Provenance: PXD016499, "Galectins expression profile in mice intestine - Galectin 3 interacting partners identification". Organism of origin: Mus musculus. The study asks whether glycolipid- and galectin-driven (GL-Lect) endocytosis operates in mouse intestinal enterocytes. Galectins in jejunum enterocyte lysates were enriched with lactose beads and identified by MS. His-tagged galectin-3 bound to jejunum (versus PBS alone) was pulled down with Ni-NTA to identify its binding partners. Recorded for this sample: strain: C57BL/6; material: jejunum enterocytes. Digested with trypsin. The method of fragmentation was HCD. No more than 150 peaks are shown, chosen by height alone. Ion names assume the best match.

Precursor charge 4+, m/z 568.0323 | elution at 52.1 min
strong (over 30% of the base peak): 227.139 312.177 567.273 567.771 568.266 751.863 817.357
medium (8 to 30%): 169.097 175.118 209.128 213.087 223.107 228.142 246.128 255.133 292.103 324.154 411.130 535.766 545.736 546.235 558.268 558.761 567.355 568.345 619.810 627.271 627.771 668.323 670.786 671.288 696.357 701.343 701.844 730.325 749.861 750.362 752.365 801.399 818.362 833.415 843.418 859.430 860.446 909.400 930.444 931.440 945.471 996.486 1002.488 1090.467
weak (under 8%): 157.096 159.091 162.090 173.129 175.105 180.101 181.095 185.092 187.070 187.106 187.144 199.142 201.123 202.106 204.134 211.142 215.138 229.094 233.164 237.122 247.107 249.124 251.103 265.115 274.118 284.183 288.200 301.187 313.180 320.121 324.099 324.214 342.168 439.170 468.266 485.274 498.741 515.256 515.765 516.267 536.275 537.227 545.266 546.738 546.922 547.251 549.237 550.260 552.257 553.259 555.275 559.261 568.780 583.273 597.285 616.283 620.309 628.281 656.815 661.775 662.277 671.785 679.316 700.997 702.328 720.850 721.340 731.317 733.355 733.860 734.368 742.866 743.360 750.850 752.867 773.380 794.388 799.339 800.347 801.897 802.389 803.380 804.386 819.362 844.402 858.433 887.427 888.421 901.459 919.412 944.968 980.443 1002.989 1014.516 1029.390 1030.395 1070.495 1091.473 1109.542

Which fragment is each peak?
y5 (616.28), y7 (859.43), y8 (996.49), y8²⁺ (498.74), y10²⁺ (619.81), y11²⁺ (701.34), y12²⁺ (751.86), y13²⁺ (801.40), y15²⁺ (901.46), y16²⁺ (944.97), y17²⁺ (1002.49), y19³⁺ (733.36), b2 (169.10), b7 (668.32), y12-H2O²⁺ (742.87), y12-NH3²⁺ (743.36), b6-H2O (537.23), y10²⁺ iso1 (620.31), y11²⁺ iso1 (701.84), y12²⁺ iso1 (752.37), y12²⁺ iso2 (752.87), y13²⁺ iso1 (801.90), y16²⁺ iso1 (945.47), y17²⁺ iso1 (1002.99)

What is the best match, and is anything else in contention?
APPDSSLVTYELHSRPEQDK [near certain]

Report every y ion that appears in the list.
y5, y7, y8, y10, y11, y12, y13, y15, y16, y17 and y19.

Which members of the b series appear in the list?
b2 and b7.